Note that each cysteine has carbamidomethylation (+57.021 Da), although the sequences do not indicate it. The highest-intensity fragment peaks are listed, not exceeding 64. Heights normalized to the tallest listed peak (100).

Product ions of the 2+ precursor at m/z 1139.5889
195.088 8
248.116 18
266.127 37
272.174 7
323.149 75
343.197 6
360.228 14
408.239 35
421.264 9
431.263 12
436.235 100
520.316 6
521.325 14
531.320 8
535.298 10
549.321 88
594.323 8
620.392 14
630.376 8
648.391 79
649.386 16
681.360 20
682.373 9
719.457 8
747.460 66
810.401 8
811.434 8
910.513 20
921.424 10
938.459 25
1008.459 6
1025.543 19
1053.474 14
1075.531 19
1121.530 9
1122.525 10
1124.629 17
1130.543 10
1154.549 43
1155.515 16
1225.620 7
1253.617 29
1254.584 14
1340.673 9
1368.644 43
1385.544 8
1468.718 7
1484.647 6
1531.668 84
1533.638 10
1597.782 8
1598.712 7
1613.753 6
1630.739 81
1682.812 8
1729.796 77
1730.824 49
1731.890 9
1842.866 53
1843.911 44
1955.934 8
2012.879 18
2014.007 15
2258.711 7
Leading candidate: GAHGIIVVYDVTDQESYANVK (confidence 99%)
Modifications: none; Monoisotopic mass: 2277.1277 Da; Error: +15.6 ppm; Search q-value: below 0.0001; Protein's organism: Homo sapiens; Residues whose order the peaks leave open: G1-A2, N19-K21
What each peak is: y3 360.228, y4 431.263, y5 594.323, y6 681.360, y7 810.401, y8 938.459, y9 1053.474, y10 1154.549, y11 1253.617, y12 1368.644, y13 1531.668, y14 1630.739, y15 1729.796, y19 2+ 1075.531, b3 266.127, b4 323.149, b5 436.235, b6 549.321, b7 648.391, b8 747.460, b9 910.513, b10 1025.543, b11 1124.629, b13 1340.673, b14 1468.718, b15 1597.782, y3-NH3 343.197, y8-NH3 921.424, y14-NH3 1613.753, b3-H2O 248.116, b7-H2O 630.376, b19-NH3 2+ 1008.459, a5 408.239, a7 620.392, a8 719.457, internal HG 195.088

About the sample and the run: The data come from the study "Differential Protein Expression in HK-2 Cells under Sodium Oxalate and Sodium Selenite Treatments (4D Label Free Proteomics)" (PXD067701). Derived from Homo sapiens. Sample details: strain: HK-2; material: cells. Proteolysis was carried out with trypsin. The instrument was Q Exactive, and the fragmentation method was HCD.